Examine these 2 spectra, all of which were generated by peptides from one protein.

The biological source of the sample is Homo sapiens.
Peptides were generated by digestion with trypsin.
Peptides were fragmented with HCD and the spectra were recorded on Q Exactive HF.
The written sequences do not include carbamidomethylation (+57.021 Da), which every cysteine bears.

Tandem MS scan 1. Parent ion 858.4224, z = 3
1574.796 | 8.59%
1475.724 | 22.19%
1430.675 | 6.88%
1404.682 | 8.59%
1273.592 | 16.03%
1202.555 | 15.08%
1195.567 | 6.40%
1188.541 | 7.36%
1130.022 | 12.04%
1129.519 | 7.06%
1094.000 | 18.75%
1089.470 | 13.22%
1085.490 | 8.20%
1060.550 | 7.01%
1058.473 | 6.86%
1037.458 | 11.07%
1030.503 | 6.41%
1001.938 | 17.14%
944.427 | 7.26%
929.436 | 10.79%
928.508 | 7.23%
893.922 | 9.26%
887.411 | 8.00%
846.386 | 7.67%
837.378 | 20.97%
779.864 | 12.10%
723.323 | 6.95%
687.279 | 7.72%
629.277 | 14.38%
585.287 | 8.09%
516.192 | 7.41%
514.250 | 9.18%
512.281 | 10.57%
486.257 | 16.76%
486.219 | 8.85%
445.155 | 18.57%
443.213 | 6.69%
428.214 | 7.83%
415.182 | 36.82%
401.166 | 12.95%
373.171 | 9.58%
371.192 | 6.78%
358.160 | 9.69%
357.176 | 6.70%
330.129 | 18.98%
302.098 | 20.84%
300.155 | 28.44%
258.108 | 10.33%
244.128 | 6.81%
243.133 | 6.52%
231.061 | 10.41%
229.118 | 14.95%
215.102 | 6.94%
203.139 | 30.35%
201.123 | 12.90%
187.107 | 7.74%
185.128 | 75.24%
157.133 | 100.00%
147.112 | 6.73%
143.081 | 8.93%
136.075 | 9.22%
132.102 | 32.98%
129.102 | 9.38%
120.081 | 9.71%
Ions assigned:
132.10: y1 +L
203.14: y2 +A
1060.55: y11
1404.68: y14 +NET
1475.72: y15 +A
1574.80: y16 +V
1030.50: y20²⁺
185.13: b2 +LA
300.16: b3 +D
415.18: b4 +D
514.25: b5 +V
629.28: b6 +D
1094.00: b21²⁺
1085.49: b21-NH3²⁺
157.13: a2
486.26: a5
143.08: int AA
187.11: int DV-CO
201.12: int DL-CO
215.10: int DV
229.12: int DL
231.06: int DD
243.13: int LE
258.11: int EQ
302.10: int ADD
330.13: int DDV
357.18: int EQV
358.16: int DLE
371.19: int LEQ
401.17: int ADDV
428.21: int EQVA
443.21: int DVDL
445.16: int DDVD
486.22: int DLEQ
Best hit: LADDVDLEQVANETHGHVGADLAAL, 99%

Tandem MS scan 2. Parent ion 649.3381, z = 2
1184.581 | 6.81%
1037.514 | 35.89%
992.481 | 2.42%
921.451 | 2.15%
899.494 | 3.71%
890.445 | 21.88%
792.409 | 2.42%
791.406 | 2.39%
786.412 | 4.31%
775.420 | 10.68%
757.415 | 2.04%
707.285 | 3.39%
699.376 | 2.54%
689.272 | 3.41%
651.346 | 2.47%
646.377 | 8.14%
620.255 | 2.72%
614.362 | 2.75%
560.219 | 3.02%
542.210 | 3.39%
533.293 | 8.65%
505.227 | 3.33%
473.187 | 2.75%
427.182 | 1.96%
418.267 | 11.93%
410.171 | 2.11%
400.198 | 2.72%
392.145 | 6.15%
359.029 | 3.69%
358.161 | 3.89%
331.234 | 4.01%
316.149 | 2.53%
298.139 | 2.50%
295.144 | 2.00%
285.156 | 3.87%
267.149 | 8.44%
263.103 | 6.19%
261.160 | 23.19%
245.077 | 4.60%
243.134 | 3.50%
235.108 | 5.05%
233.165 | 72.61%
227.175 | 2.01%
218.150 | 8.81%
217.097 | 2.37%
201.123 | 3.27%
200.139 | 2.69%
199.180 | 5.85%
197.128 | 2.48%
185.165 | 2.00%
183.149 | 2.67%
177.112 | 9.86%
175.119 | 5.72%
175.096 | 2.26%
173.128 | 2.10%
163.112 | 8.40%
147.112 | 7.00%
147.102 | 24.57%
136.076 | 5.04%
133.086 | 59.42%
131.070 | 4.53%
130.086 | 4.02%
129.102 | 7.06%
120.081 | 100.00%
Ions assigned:
147.11: y1 +K
218.15: y2 +A
331.23: y3 +I
418.27: y4 +S
533.29: y5 +D
267.15: y5²⁺
646.38: y6 +L
775.42: y7 +E
890.45: y8 +D
1037.51: y9 +F
1184.58: y10 +F
261.16: b2 +LF
129.10: y1-H2O
130.09: y1-NH3
200.14: y2-H2O
201.12: y2-NH3
757.42: y7-H2O
233.17: a2
235.11: int FD-CO
243.13: int EL
245.08: int DE
263.10: int FD
295.14: int FF
298.14: int LDS-H2O
316.15: int LDS
358.16: int DEL
392.15: int FDE
410.17: int FFD
473.19: int DELD
505.23: int FDEL
120.08: imm. F
Best hit: LFFDELDSIAK, 99%

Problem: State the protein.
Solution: Transitional endoplasmic reticulum ATPase (VCP, P55072).

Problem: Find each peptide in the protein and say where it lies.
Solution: LADDVDLEQVANETHGHVGADLAAL (390-414), LFFDELDSIAK (574-584).

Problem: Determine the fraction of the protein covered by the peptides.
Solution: They cover 36 of 806 residues (4%).